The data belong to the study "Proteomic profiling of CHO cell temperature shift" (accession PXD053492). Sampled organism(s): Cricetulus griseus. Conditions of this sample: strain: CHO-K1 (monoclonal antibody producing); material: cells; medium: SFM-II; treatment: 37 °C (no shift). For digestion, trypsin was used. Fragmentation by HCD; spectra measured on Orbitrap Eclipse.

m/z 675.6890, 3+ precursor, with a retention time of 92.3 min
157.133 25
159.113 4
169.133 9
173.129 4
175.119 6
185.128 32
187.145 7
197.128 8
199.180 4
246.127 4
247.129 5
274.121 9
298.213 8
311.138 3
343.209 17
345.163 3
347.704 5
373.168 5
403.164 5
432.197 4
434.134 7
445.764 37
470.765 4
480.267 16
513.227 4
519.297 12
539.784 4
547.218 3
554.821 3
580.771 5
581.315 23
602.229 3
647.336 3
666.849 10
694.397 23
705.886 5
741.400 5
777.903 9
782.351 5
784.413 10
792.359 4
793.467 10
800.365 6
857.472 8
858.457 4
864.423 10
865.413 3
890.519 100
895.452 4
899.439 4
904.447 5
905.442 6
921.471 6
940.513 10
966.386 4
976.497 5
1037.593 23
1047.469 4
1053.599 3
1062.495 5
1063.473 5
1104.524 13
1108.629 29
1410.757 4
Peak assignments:
- 175.119: y_1
- 343.209: y_3
- 480.267: y_4
- 581.315: y_5
- 694.397: y_6
- 347.704: y_6^2
- 793.467: y_7
- 890.519: y_8
- 445.764: y_8^2
- 1037.593: y_9
- 519.297: y_9^2
- 1108.629: y_10
- 554.821: y_10^2
- 784.413: y_15^2
- 864.423: y_16^2
- 185.128: b_2
- 298.213: b_3
- 800.365: b_8-H2O
- 157.133: a_2
- 169.133: int PV-CO
- 197.128: int PV
- 246.127: int LC(+57.02)-CO
- 274.121: int LC(+57.02)
- 434.134: int C(+57.02)SAD
Suggested sequence: LALC(+57.02)SADSVAFPVLTHPAR
Match confidence: 0.99
Modified residues: carbamidomethylation on C4 | Calculated mass: 2024.0513 Da | Mass error: -3.0 ppm | Cleavages seen: 12 of 18 | From protein: GTPase-activating protein and VPS9 domain-containing protein 1 (Gapvd1, A0A8C2QG51) | Location: 1133-1151 | Organism: Cricetulus griseus | Measured neutral mass: 2024.045 Da